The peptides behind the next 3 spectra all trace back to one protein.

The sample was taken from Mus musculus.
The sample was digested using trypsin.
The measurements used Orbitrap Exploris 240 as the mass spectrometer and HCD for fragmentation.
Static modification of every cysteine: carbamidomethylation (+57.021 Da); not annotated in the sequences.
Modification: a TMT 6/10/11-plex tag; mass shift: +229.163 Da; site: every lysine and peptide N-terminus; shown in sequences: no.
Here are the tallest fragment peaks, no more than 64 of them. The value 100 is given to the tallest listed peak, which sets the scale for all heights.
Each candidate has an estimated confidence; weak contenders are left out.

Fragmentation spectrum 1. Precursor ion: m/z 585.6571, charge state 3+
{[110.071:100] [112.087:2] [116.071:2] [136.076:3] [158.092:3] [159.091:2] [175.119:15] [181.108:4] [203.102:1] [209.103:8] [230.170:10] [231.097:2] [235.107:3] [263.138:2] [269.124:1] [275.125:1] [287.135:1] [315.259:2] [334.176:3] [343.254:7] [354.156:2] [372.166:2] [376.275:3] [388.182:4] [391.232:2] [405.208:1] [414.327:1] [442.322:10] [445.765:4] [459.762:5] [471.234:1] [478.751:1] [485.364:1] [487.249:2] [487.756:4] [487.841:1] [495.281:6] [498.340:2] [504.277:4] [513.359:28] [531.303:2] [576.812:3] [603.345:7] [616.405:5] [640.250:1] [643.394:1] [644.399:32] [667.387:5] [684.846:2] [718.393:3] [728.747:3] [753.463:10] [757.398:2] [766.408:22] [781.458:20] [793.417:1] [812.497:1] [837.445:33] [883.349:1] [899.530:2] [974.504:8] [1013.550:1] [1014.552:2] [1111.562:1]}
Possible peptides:
- LVAMHHAYVVTER [very strong]
What each peak is:
ion	m/z
immonium H	110.07
immonium R-NH3	112.09
immonium Y	136.08
y1-NH3	158.09
y1	175.12
internal HA-CO	181.11
internal TE-CO	203.10
internal HA	209.10
intact tag	230.17
internal TE	231.10
internal AY	235.11
internal YV	263.14
internal HH	275.13
y2-NH3	287.14
a1	315.26
internal AYV	334.18
b1	343.25
internal HAY	372.17
y3-NH3	388.18
b5 2+	391.23
y3	405.21
a2	414.33
b2	442.32
b6 2+	459.76
internal HAYV	471.23
y8-H2O 2+	478.75
a3	485.36
y4-NH3	487.25
y8 2+	487.76
b7 2+	495.28
y4	504.28
b3	513.36
b8 2+	576.81
y5	603.35
a4	616.41
b4	644.40
a5	753.46
y6	766.41
b5	781.46
y7	837.45
y8	974.50
y9	1111.56

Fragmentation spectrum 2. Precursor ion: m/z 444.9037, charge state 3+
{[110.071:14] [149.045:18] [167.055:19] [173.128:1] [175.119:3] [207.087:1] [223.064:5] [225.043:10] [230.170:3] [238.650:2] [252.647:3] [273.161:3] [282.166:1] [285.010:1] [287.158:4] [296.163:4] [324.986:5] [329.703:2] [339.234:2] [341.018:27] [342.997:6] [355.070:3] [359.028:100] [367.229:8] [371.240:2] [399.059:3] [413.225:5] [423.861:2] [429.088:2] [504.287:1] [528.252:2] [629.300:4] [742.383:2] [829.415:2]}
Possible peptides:
- HHSLTDHTR [very strong]
What each peak is:
ion	m/z
immonium H	110.07
y1	175.12
intact tag	230.17
b2 2+	252.65
b3-H2O 2+	287.16
b3 2+	296.16
a1	339.23
b1	367.23
y3	413.23
b2	504.29
y4	528.25
y5	629.30
y6	742.38
y7	829.42

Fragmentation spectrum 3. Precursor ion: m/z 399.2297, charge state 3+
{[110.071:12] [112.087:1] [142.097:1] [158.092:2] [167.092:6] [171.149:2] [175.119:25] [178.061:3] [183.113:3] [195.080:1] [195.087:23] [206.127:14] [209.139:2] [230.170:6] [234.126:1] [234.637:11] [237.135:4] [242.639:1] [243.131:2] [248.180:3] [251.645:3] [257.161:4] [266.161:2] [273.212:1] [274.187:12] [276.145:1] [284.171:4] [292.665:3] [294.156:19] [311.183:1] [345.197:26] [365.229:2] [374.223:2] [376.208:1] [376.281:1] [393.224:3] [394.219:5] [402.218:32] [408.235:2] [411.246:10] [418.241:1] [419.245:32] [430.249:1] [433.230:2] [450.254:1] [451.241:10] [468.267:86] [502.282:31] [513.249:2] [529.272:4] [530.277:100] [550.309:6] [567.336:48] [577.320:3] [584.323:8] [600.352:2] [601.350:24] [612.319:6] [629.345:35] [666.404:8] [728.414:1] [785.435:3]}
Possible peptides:
- N[+0.9840]GQVVGHVR [very strong]
What each peak is:
ion	m/z
immonium H	110.07
immonium R-NH3	112.09
y1-NH3	158.09
internal GH-CO	167.09
y1	175.12
internal GH	195.09
y3 2+	206.13
internal HV-CO	209.14
intact tag	230.17
y4 2+	234.64
internal HV	237.14
y2-NH3	257.16
y2	274.19
y5 2+	284.17
internal VGH	294.16
b1	345.20
a2	374.22
parent-H2O 3+	393.22
y3-NH3	394.22
b2	402.22
y3	411.25
y4-H2O	450.25
y4-NH3	451.24
y4	468.27
a3	502.28
b3-NH3	513.25
b3	530.28
y5-NH3	550.31
y5	567.34
a4	601.35
b4-NH3	612.32
b4	629.35
y6	666.40
b5	728.41
b6	785.44

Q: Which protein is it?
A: Sarcosine dehydrogenase, mitochondrial (Sardh, Q99LB7).

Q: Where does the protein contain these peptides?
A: LVAMHHAYVVTER (289-301), HHSLTDHTR (447-455), NGQVVGHVR (846-854).

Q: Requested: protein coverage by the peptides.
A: The peptides include 31 of the 919 residues of the protein (3%).